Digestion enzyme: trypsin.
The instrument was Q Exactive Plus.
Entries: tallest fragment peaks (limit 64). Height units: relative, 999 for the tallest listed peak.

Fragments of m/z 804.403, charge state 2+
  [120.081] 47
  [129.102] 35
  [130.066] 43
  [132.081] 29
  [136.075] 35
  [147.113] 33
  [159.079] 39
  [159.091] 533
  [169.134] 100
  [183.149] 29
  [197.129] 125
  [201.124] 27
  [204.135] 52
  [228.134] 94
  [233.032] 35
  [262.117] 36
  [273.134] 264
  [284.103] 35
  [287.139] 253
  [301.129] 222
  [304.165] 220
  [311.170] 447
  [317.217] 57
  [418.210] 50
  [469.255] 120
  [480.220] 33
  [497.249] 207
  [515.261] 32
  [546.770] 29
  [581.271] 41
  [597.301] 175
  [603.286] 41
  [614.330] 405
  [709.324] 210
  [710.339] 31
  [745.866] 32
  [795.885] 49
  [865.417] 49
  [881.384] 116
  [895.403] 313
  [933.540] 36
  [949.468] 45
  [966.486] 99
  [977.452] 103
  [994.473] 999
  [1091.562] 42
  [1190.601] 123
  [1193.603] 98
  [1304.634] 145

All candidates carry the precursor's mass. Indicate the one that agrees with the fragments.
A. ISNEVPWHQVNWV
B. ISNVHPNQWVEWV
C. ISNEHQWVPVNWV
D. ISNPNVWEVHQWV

Candidate C. Ion types: b and y; matched: 6 for A, 4 for B, 11 for C and 4 for D.

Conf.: confident, 99%
Peak labels:
m/z 159.091: imm W
m/z 169.134: int VP-CO
m/z 197.129: int VP
m/z 201.124: b2
m/z 273.134: int NW-CO
m/z 301.129: int NW
m/z 304.165: y2
m/z 311.170: int PVN
m/z 418.210: y3
m/z 497.249: int PVNW
m/z 581.271: b5
m/z 597.301: y5-NH3
m/z 614.330: y5
m/z 709.324: b6
m/z 745.866: b12^2
m/z 795.885: precursor-NH3^2
m/z 895.403: b7
m/z 966.486: a8
m/z 977.452: b8-NH3
m/z 994.473: b8
m/z 1190.601: b10
m/z 1304.634: b11